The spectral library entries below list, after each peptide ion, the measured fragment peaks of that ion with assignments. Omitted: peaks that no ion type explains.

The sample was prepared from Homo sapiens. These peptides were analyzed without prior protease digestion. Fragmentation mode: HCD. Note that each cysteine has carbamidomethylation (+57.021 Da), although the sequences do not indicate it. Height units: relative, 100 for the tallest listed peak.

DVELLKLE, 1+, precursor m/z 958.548
215.103	16	b2
242.186	18	LK internal
344.145	47	b3
355.269	9	LLK internal
389.239	47	y3
429.235	10	a4
457.229	100	b4
502.324	11	y4
570.312	86	b5
615.407	6	y5
698.405	6	b6
744.454	6	y6
783.497	6	a7
793.484	11	b7-18
811.493	88	b7
940.533	6	p-18
941.524	6	p-17
Confidence: near certain